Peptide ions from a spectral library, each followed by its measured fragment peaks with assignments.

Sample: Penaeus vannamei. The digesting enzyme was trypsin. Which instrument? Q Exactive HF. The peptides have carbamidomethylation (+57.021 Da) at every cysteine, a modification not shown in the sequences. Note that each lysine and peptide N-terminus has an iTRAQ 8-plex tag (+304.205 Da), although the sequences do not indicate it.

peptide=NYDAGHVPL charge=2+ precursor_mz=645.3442
102.056, 3%
110.072, 100% immonium H
136.076, 13% immonium Y
139.087, 8%
141.066, 3%
141.094, 10%
143.082, 12%
143.099, 6%
143.111, 3%
145.061, 4%
145.100, 9%
145.110, 3%
147.110, 8%
149.117, 6%
154.086, 4%
155.082, 3%
156.077, 3%
157.098, 5%
158.081, 4%
159.092, 3%
159.104, 6%
160.088, 5%
163.098, 4%
163.112, 7%
167.094, 8%
169.098, 6%
175.119, 14%
183.150, 4%
186.087, 4%
189.090, 3%
197.129, 3%
200.103, 3%
201.183, 17%
202.083, 5%
203.184, 13%
205.191, 5%
213.087, 3%
214.119, 5%
219.192, 15%
221.195, 11%
223.201, 4%
226.119, 4%
228.098, 4%
229.155, 95% y2
230.115, 5%
232.118, 5%
243.147, 3%
249.149, 3%
253.079, 12%
257.125, 7%
266.125, 4% internal AGH
271.141, 4%
273.119, 4%
283.141, 4%
299.099, 5%
300.166, 3%
304.162, 12%
305.208, 10%
317.109, 4%
318.090, 8%
323.219, 12%
324.154, 72%
328.223, 3% y3
336.123, 3%
342.140, 3%
357.103, 4%
370.131, 3%
375.115, 8%
375.280, 4%
376.281, 27%
387.200, 3%
388.147, 4%
396.111, 3%
414.124, 11%
419.253, 11% b1
420.242, 3%
423.273, 3%
424.169, 27%
432.137, 15%
451.315, 12%
467.738, 49%
476.299, 3%
481.735, 33% b6²⁺
485.162, 7%
503.172, 10%
517.279, 3%
582.315, 5% b2
601.236, 4%
627.240, 3%
697.345, 19% b3
768.380, 14% b4
797.408, 3% a5
824.400, 5%
825.405, 64% b5
918.471, 4%
934.467, 15% a6
962.464, 27% b6
986.452, 4%
1033.534, 4% a7
1061.534, 4% b7
Reliability: 98%